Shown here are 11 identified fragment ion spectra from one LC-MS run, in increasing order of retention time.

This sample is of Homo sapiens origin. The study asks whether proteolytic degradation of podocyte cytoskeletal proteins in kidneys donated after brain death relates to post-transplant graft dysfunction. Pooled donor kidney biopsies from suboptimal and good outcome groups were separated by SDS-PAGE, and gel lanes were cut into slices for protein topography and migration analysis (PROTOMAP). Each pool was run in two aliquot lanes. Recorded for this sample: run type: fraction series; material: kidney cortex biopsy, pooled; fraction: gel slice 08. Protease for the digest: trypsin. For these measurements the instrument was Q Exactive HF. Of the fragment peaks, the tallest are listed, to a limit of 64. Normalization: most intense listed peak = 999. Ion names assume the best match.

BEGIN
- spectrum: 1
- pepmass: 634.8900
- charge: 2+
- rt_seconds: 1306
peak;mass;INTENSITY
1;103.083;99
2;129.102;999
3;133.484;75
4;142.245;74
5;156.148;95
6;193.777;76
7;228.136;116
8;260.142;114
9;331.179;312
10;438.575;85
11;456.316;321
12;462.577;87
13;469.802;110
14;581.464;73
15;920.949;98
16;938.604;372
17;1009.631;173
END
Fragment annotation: 129.102: y1-H2O+ | 260.142: b2+ | 331.179: b3+ | 456.316: y4+ | 469.802: y8++ | 938.604: y8+ | 1009.631: y9+
Potential peptides:
1. MKAPEKKPLVK, 90%
Calculated monoisotopic mass: 1267.7686 Da; Error: -2.5 ppm; Share of listed intensity explained: 73%; Bond coverage: 3 of 10; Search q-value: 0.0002

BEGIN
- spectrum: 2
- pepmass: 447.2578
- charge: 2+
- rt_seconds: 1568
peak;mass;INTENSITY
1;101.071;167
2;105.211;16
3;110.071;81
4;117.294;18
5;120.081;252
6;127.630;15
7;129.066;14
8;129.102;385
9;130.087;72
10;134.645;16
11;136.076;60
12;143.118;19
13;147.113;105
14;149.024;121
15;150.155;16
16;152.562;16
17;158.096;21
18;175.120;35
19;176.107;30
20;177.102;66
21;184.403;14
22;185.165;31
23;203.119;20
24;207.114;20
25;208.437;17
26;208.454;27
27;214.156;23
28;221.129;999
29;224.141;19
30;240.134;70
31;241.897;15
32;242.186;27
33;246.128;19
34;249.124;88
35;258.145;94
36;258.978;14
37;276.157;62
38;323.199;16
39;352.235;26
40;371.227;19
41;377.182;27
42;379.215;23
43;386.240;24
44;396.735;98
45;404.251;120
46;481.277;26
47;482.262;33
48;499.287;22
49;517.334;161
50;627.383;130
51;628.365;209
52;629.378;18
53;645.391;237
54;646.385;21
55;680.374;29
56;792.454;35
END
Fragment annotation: 101.071: imm(Q) | 120.081: imm(F) | 129.102: y1-H2O+ | 130.087: y1-NH3+ | 147.113: y1+ | 221.129: a2+ | 242.186: internal LK | 249.124: b2+ | 258.145: y2-H2O+ | 276.157: y2+ | 323.199: y5++ | 371.227: internal LKE | 377.182: b3+ | 386.240: y3-H2O+ | 396.735: y6++ | 404.251: y3+ | 499.287: internal QLKE | 517.334: y4+ | 627.383: y5-H2O+ | 628.365: y5-NH3+ | 645.391: y5+ | 792.454: y6+
Potential peptides:
1. TFQLKEK, 99%
Calculated monoisotopic mass: 892.5018 Da; Error: -0.9 ppm; Share of listed intensity explained: 77%; Bond coverage: 6 of 6; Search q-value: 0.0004; Source protein: Mannosyl-oligosaccharide glucosidase (MOGS, Q13724); Residues: 375-381; Organism: Homo sapiens

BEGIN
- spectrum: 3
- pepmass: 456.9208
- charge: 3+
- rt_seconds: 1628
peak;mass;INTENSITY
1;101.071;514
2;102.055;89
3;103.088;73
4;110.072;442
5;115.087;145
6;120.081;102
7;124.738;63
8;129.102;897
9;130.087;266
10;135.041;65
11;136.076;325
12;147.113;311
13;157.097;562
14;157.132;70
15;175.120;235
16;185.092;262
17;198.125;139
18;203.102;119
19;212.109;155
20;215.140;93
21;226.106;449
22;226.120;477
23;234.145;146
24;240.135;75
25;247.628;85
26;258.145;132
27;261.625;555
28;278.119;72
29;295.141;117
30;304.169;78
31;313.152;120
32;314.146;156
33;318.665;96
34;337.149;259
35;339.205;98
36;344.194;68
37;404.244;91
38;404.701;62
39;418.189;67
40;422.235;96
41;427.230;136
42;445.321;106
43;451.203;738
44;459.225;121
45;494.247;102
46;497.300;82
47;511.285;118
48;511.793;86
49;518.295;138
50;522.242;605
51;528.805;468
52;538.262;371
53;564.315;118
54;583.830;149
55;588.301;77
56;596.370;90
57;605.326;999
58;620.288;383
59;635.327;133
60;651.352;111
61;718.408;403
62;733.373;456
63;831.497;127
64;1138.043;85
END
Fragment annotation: 101.071: imm(Q) | 102.055: imm(E) | 129.102: y1-H2O+ | 130.087: y1-NH3+ | 147.113: y1+ | 157.097: a2+ | 185.092: b2+ | 258.145: y2-H2O+ | 295.141: b3-H2O+ | 313.152: b3+ | 339.205: internal PQL | 404.244: y3+ | 518.295: y4+ | 528.805: y9++ | 538.262: b5+ | 564.315: internal PQPQL | 583.830: y10-H2O++ | 588.301: y5-NH3+ | 605.326: y5+ | 651.352: b6+ | 718.408: y6+ | 831.497: y7+
Potential peptides:
1. SPQPQLLSNKEK, 99%
Calculated monoisotopic mass: 1367.7409 Da; Error: -0.2 ppm; Share of listed intensity explained: 44%; Bond coverage: 8 of 11; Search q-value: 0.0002; Source protein: Leucine--tRNA ligase, mitochondrial (LARS2, Q15031); Residues: 711-722; Organism: Homo sapiens

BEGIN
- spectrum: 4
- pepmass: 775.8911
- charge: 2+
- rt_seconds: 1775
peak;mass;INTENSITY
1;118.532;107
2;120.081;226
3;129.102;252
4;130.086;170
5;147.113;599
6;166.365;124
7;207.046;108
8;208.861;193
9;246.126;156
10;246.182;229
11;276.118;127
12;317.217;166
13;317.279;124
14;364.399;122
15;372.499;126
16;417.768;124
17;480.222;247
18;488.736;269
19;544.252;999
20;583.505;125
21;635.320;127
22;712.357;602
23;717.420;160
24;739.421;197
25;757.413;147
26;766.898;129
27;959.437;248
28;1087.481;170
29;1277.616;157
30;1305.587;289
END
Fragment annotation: 120.081: imm(F) | 129.102: y1-H2O+ | 130.086: y1-NH3+ | 147.113: y1+ | 246.126: a2+ | 246.182: y2+ | 317.217: y3+ | 480.222: b8++ | 544.252: b9++ | 959.437: b8+ | 1305.587: b11+
Potential peptides:
1. C[Carbamidomethyl]INRETGQQFAVK, 90%
Calculated monoisotopic mass: 1549.7671 Da; Error: +0.3 ppm; Share of listed intensity explained: 53%; Bond coverage: 5 of 12; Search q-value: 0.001; Source protein: Peripheral plasma membrane protein CASK (CASK, O14936); Residues: 29-41; Organism: Homo sapiens

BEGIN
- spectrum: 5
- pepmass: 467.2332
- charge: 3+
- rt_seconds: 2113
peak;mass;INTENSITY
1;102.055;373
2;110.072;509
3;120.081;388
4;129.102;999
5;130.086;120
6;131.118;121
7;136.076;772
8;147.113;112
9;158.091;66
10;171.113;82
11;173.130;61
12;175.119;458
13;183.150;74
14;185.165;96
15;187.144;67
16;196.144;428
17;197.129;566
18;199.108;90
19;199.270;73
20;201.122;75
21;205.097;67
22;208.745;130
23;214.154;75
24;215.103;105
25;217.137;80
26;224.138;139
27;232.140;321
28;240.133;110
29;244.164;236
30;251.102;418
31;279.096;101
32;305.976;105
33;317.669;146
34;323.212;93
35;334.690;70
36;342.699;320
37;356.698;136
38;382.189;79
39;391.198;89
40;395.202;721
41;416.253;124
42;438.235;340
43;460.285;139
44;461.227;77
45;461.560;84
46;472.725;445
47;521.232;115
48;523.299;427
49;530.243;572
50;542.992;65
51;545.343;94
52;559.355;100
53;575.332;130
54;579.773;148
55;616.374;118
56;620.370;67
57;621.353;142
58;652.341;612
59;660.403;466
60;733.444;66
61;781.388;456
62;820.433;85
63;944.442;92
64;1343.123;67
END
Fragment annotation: 102.055: imm(E) | 136.076: imm(Y) | 158.091: y1-NH3+ | 175.119: y1+ | 214.154: a2+ | 215.103: internal VD | 224.138: b2-H2O+ | 232.140: y2+ | 251.102: internal DY-CO | 279.096: internal DY | 317.669: y5-H2O++ | 323.212: b3-H2O+ | 382.189: y6-H2O++ | 391.198: y6++ | 395.202: y3+ | 438.235: b4-H2O+ | 461.227: parent-H2O+++ | 461.560: parent-NH3+++ | 472.725: y7++ | 521.232: y8-H2O++ | 523.299: y4+ | 530.243: y8++ | 579.773: y9++ | 652.341: y5+ | 781.388: y6+ | 944.442: y7+
Potential peptides:
1. QLVDYEEKYGR, 99%
Calculated monoisotopic mass: 1398.6779 Da; Error: -0.1 ppm; Share of listed intensity explained: 52%; Bond coverage: 9 of 10; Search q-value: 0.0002; Source protein: Vacuolar protein sorting-associated protein 53 homolog (VPS53, Q5VIR6); Residues: 294-304; Organism: Homo sapiens

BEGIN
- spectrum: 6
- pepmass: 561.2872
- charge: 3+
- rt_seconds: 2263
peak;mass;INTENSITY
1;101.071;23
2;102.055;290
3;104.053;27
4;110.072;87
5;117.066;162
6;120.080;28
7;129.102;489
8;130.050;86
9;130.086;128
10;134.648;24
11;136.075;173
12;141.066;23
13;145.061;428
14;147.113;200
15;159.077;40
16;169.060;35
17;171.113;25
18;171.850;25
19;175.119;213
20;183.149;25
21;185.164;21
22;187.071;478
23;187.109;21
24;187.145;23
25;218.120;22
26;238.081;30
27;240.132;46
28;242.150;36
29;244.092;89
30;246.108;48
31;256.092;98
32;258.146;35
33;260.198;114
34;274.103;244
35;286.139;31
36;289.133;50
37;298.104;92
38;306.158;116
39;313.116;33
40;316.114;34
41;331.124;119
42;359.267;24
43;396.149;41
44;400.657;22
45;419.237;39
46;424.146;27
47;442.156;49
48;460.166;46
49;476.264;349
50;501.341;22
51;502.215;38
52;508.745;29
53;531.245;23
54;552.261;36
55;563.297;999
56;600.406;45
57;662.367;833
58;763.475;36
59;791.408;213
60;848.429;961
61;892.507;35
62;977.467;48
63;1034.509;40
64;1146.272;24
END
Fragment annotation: 102.055: imm(E) | 129.102: y1-H2O+ | 130.086: y1-NH3+ | 136.075: imm(Y) | 147.113: y1+ | 240.132: b2-H2O+ | 258.146: b2+ | 260.198: y2+ | 359.267: y3+ | 501.341: y5+ | 502.215: b4+ | 600.406: y6+ | 763.475: y7+ | 892.507: y8+
Potential peptides:
1. KEEDC[Carbamidomethyl]KEYVAAVLK, 90%
Calculated monoisotopic mass: 1680.8393 Da; Error: +0.3 ppm; Share of listed intensity explained: 20%; Bond coverage: 9 of 13; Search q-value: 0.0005; Source protein: Vacuolar protein sorting-associated protein 11 homolog (VPS11, Q9H270); Residues: 730-743; Organism: Homo sapiens

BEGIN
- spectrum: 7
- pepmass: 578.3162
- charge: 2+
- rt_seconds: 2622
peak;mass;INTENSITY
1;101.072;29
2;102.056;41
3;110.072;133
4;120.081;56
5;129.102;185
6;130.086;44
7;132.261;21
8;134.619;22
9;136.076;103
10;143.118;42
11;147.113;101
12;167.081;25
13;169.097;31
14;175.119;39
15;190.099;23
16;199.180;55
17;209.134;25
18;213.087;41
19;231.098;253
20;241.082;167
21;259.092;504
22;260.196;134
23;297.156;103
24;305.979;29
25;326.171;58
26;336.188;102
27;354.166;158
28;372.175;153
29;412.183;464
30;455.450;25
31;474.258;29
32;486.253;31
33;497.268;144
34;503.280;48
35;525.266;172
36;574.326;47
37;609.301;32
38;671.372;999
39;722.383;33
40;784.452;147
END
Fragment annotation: 101.072: imm(Q) | 102.056: a1+ | 129.102: y1-H2O+ | 130.086: y1-NH3+ | 147.113: y1+ | 169.097: internal PA | 231.098: a2+ | 241.082: b2-H2O+ | 259.092: b2+ | 260.196: y2+ | 297.156: internal PAQ | 336.188: y6++ | 354.166: b3-H2O+ | 372.175: b3+ | 412.183: internal PAQD | 486.253: y4-NH3+ | 503.280: y4+ | 525.266: internal PAQDI | 671.372: y6+ | 784.452: y7+
Potential peptides:
1. EELLPAQDIK, 99%
Calculated monoisotopic mass: 1154.6183 Da; Error: -0.4 ppm; Share of listed intensity explained: 80%; Bond coverage: 6 of 9; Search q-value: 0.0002; Source protein: Complement factor B (CFB, P00751); Residues: 620-629; Organism: Homo sapiens

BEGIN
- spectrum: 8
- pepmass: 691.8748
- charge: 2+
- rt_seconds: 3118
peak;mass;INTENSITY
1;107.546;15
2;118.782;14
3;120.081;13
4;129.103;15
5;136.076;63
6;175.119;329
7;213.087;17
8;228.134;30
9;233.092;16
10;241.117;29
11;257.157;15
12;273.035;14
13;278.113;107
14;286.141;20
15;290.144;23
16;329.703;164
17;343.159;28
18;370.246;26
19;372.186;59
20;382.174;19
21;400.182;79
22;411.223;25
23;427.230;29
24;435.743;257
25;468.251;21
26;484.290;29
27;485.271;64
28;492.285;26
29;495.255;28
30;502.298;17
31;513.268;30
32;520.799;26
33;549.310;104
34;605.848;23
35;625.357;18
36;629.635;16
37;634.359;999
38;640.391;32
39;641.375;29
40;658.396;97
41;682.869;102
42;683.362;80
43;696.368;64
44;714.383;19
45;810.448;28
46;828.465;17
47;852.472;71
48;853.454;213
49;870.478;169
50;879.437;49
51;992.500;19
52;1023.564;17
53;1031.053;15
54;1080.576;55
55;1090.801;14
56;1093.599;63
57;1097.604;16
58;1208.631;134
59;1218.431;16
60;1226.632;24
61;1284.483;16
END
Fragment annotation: 175.119: y1+ | 213.087: internal PD | 228.134: internal GLG | 286.141: b3+ | 290.144: y2+ | 343.159: b4+ | 372.186: a5+ | 382.174: b5-H2O+ | 400.182: b5+ | 427.230: y7-NH3++ | 435.743: y7++ | 484.290: internal DIVR | 485.271: a6+ | 492.285: y8++ | 495.255: b6-H2O+ | 513.268: b6+ | 520.799: y9++ | 549.310: y10++ | 605.848: y11++ | 625.357: y12-H2O++ | 634.359: y12++ | 640.391: y5-H2O+ | 641.375: y5-NH3+ | 658.396: y5+ | 682.869: parent-H2O++ | 683.362: parent-NH3++ | 696.368: internal PDIVRD | 852.472: y7-H2O+ | 853.454: y7-NH3+ | 870.478: y7+ | 1023.564: y9-NH3+ | 1080.576: y10-NH3+ | 1093.599: b11+ | 1097.604: y10+ | 1208.631: b12+
Potential peptides:
1. DGLGGLPDIVRDR, 99%
Calculated monoisotopic mass: 1381.7314 Da; Error: +2.7 ppm; Share of listed intensity explained: 81%; Bond coverage: 9 of 12; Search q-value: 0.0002; Source protein: Ubiquitin carboxyl-terminal hydrolase 5 (USP5, P45974); Residues: 134-146; Organism: Homo sapiens

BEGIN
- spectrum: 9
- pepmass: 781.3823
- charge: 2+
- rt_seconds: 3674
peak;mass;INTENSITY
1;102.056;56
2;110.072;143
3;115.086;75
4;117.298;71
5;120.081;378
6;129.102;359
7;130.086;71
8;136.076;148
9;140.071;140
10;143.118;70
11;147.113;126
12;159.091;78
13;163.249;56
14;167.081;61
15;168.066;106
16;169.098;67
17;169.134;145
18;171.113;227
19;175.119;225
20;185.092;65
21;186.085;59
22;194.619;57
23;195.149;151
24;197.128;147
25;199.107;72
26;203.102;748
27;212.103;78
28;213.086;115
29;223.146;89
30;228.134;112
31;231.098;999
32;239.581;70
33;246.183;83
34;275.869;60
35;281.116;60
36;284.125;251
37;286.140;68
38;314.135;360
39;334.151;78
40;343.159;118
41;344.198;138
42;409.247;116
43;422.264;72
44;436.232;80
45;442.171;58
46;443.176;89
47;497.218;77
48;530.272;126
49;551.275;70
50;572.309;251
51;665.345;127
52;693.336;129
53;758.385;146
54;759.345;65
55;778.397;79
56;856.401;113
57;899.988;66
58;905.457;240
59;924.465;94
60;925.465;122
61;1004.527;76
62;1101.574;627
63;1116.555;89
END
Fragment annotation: 102.056: imm(E) | 120.081: imm(F) | 129.102: y1-H2O+ | 130.086: y1-NH3+ | 136.076: imm(Y) | 147.113: y1+ | 159.091: imm(W) | 169.134: internal PV-CO | 197.128: internal PV | 203.102: a2+ | 213.086: b2-H2O+ | 231.098: b2+ | 246.183: y2+ | 314.135: b3-H2O+ | 344.198: internal PVF | 409.247: y3+ | 443.176: b4-H2O+ | 497.218: internal FWY | 572.309: y4+ | 693.336: internal PVFWY | 758.385: y5+ | 856.401: internal PVFWYY | 905.457: y6+ | 1004.527: y7+ | 1101.574: y8+
Potential peptides:
1. TETEPVFWYYVK, 99%
Calculated monoisotopic mass: 1560.7500 Da; Error: +0.0 ppm; Share of listed intensity explained: 61%; Bond coverage: 9 of 11; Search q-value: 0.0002; Source protein: Sorting nexin-29 (SNX29, Q8TEQ0); Residues: 80-91; Organism: Homo sapiens

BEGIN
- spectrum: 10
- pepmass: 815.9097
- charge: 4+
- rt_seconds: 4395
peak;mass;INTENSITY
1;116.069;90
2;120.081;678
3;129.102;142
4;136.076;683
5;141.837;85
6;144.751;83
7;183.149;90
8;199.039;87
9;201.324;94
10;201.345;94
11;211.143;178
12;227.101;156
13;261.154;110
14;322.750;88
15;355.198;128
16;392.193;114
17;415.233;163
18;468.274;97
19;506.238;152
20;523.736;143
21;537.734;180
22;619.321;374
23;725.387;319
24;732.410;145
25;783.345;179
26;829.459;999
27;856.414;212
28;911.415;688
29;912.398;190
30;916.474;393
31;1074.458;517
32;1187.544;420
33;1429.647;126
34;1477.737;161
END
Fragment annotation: 120.081: imm(F) | 129.102: y1-H2O+ | 136.076: imm(Y) | 183.149: internal PL-CO | 211.143: internal PL | 227.101: internal EP | 261.154: y2+ | 355.198: internal PEK | 392.193: y3+ | 415.233: y7++ | 506.238: y4+ | 537.734: b9++ | 619.321: y5+ | 732.410: y6+ | 783.345: b7+ | 829.459: y7+ | 916.474: y15++ | 1074.458: b9+ | 1187.544: b10+ | 1477.737: y12+
Potential peptides:
1. TGWHATEQYLIEPEKIQEMFPLLNMNK, 90%
Calculated monoisotopic mass: 3259.6046 Da; Error: +1.6 ppm; Share of listed intensity explained: 71%; Bond coverage: 11 of 26; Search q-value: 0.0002; Source protein: Dimethylglycine dehydrogenase, mitochondrial (DMGDH, Q9UI17); Residues: 154-180; Organism: Homo sapiens

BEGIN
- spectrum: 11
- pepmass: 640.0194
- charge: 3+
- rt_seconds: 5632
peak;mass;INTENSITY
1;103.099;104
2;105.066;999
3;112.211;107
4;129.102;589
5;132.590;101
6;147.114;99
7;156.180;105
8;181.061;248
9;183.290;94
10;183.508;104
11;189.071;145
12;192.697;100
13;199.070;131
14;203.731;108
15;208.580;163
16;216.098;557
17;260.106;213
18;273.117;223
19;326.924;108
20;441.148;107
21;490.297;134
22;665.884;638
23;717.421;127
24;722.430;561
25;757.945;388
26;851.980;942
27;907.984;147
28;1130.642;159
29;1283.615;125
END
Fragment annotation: 129.102: y1-H2O+ | 147.114: y1+ | 199.070: b2-NH3+ | 216.098: b2+ | 260.106: internal GMA | 273.117: b3+ | 490.297: y4+ | 665.884: y12++ | 717.421: y6+ | 722.430: y13++ | 757.945: y14++ | 851.980: y16++ | 1130.642: y10+
Potential peptides:
1. SQGMALSLGDKINLSQKK, 99%
Calculated monoisotopic mass: 1917.0353 Da; Error: +0.5 ppm; Share of listed intensity explained: 62%; Bond coverage: 9 of 17; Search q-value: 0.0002; Source protein: Coatomer subunit beta (COPB1, P53618); Residues: 933-950; Organism: Homo sapiens